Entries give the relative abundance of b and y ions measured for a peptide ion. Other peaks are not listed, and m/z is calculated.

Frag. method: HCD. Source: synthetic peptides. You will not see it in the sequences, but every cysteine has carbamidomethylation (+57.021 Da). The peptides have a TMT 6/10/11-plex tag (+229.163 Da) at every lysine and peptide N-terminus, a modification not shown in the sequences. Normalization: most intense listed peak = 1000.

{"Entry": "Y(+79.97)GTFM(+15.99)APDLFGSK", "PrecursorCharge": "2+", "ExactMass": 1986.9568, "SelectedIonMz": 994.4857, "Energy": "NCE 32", "ions": [[376.276, 450, "y1"], [463.308, 240, "y2"], [473.200, 370, "b1"], [496.784, 10, "y7 2+"], [520.329, 730, "y3"], [530.221, 110, "b2"], [631.269, 220, "b3"], [667.398, 390, "y4"], [778.337, 270, "b4"], [780.482, 890, "y5"], [895.509, 70, "y6"], [925.373, 250, "b5"], [992.561, 1000, "y7"], [996.410, 360, "b6"], [1063.599, 360, "y8"], [1208.490, 240, "b8"], [1210.634, 60, "y9"], [1321.574, 70, "b9"], [1357.702, 50, "y10"], [1468.642, 70, "b10"], [1515.771, 60, "y12"], [1525.664, 20, "b11"], [1612.696, 20, "b12"]]}

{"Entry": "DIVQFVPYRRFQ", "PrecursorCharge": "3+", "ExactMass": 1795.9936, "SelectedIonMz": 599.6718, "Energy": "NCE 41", "ions": [[147.076, 91, "y1"], [345.197, 232, "b1"], [433.735, 51, "y6 2+"], [450.246, 71, "y3"], [458.281, 586, "b2"], [483.269, 20, "y7 2+"], [556.804, 20, "y8 2+"], [557.350, 788, "b3"], [606.347, 20, "y4"], [620.833, 30, "y9 2+"], [670.367, 61, "y10 2+"], [674.385, 20, "b9 2+"], [685.408, 1000, "b4"], [726.909, 162, "y11 2+"], [769.410, 81, "y5"], [832.477, 273, "b5"], [866.463, 182, "y6"], [965.532, 40, "y7"], [1112.600, 40, "y8"], [1240.659, 30, "y9"]]}

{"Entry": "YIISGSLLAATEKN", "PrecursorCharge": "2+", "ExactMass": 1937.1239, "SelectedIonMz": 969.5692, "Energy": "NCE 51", "ions": [[393.234, 1000, "b1"], [490.319, 40, "y2"], [506.318, 350, "b2"], [619.402, 110, "b3"], [706.434, 50, "b4"], [763.455, 50, "b5"], [850.487, 80, "b6"], [963.571, 10, "b7"]]}

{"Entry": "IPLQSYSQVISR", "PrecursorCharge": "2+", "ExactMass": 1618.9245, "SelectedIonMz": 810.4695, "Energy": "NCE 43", "ions": [[175.119, 430, "y1"], [262.151, 150, "y2"], [343.254, 1000, "b1"], [375.235, 110, "y3"], [440.307, 60, "b2"], [474.303, 100, "y4"], [553.391, 160, "b3"], [602.362, 90, "y5"], [681.450, 130, "b4"], [689.394, 140, "y6"], [768.482, 120, "b5"], [852.457, 90, "y7"], [931.545, 40, "b6"], [939.489, 180, "y8"], [1018.577, 40, "b7"], [1067.548, 130, "y9"], [1146.636, 40, "b8"], [1180.632, 100, "y10"], [1277.685, 860, "y11"]]}

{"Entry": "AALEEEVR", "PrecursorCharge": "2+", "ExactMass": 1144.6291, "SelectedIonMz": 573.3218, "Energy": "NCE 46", "ions": [[175.119, 1000, "y1"], [274.187, 970, "y2"], [301.207, 440, "b1"], [372.244, 650, "b2"], [403.230, 150, "y3"], [485.328, 540, "b3"], [532.273, 190, "y4"], [614.371, 720, "b4"], [661.315, 60, "y5"], [743.414, 440, "b5"], [774.399, 60, "y6"], [845.436, 120, "y7"], [872.456, 160, "b6"]]}

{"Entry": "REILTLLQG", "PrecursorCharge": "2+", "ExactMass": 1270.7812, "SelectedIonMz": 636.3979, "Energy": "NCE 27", "ions": [[204.098, 230, "y2"], [317.182, 90, "y3"], [371.245, 20, "b4 2+"], [421.768, 60, "b5 2+"], [430.266, 10, "y4"], [478.311, 260, "b6 2+"], [515.314, 20, "b2"], [531.314, 10, "y5"], [534.853, 570, "b7 2+"], [598.882, 1000, "b8 2+"], [628.398, 320, "b3"], [741.482, 40, "b4"], [842.530, 30, "b5"], [955.614, 120, "b6"], [1068.698, 190, "b7"]]}

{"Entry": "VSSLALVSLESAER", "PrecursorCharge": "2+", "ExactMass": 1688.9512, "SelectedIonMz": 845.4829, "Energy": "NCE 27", "ions": [[175.119, 690, "y1"], [304.162, 30, "y2"], [329.239, 1000, "b1"], [375.199, 60, "y3"], [416.271, 250, "b2"], [462.231, 590, "y4"], [503.303, 260, "b3"], [591.273, 70, "y5"], [616.387, 390, "b4"], [687.424, 390, "b5"], [704.357, 60, "y6"], [791.389, 350, "y7"], [800.508, 390, "b6"], [890.458, 240, "y8"], [899.576, 450, "b7"], [986.608, 90, "b8"], [1003.542, 190, "y9"], [1074.579, 250, "y10"], [1187.663, 70, "y11"], [1228.735, 190, "b10"], [1274.695, 80, "y12"], [1361.727, 380, "y13"]]}

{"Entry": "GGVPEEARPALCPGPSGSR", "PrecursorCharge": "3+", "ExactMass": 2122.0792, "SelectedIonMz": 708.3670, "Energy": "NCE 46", "ions": [[175.119, 460, "y1"], [252.132, 30, "y5 2+"], [262.151, 40, "y2"], [287.192, 140, "b1"], [319.172, 60, "y3"], [344.213, 550, "b2"], [406.204, 40, "y4"], [443.282, 1000, "b3"], [503.257, 90, "y5"], [513.282, 70, "b8 2+"], [540.334, 20, "b4"], [560.279, 90, "y6"], [653.869, 100, "b11 2+"], [657.331, 410, "y7"], [663.341, 90, "y13 2+"], [669.377, 360, "b5"], [733.885, 80, "b12 2+"], [798.419, 230, "b6"], [810.922, 50, "b14 2+"], [817.362, 150, "y8"], [840.910, 40, "y16 2+"], [869.457, 70, "b7"], [930.446, 90, "y9"], [1001.483, 70, "y10"], [1098.536, 390, "y11"], [1122.610, 20, "b9"]]}

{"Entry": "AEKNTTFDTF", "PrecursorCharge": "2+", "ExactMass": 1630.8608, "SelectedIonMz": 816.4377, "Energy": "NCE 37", "ions": [[166.086, 40, "y1"], [267.134, 40, "y2"], [301.207, 80, "b1"], [430.250, 100, "b2"], [501.803, 160, "b5 2+"], [552.327, 240, "b6 2+"], [625.861, 100, "b7 2+"], [683.374, 1000, "b8 2+"], [733.898, 70, "b9 2+"], [787.508, 20, "b3"], [901.551, 40, "b4"], [1002.598, 20, "b5"], [1103.646, 20, "b6"], [1202.625, 20, "y8"], [1331.668, 20, "y9"], [1365.741, 30, "b8"]]}

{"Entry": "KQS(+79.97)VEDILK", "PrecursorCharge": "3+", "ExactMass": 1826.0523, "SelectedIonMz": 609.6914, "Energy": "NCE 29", "ions": [[294.218, 210, "b1 2+"], [358.247, 310, "b2 2+"], [376.276, 570, "y1"], [441.746, 120, "b3 2+"], [489.360, 440, "y2"], [491.280, 60, "b4 2+"], [555.802, 450, "b5 2+"], [602.444, 710, "y3"], [613.315, 1000, "b6 2+"], [669.857, 250, "b7 2+"], [717.471, 280, "y4"], [726.399, 100, "b8 2+"], [846.513, 180, "y5"], [945.582, 260, "y6"]]}

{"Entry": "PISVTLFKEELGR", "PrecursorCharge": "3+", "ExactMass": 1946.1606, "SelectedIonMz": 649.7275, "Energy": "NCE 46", "ions": [[175.119, 940, "y1"], [232.140, 240, "y2"], [327.223, 100, "b1"], [345.224, 700, "y3"], [440.307, 590, "b2"], [474.267, 460, "y4"], [480.787, 30, "y6 2+"], [527.339, 1000, "b3"], [554.322, 120, "y7 2+"], [603.310, 230, "y5"], [610.864, 70, "y8 2+"], [626.407, 550, "b4"], [661.388, 70, "y9 2+"], [672.936, 110, "b8 2+"], [710.922, 50, "y10 2+"], [727.455, 640, "b5"], [737.458, 120, "b9 2+"], [754.438, 140, "y11 2+"], [801.979, 110, "b10 2+"], [810.980, 50, "y12 2+"], [840.539, 250, "b6"], [887.032, 50, "b12 2+"], [960.568, 170, "y6"], [987.608, 170, "b7"], [1107.636, 270, "y7"], [1220.720, 200, "y8"], [1321.768, 330, "y9"], [1420.836, 120, "y10"], [1507.868, 220, "y11"], [1620.952, 140, "y12"]]}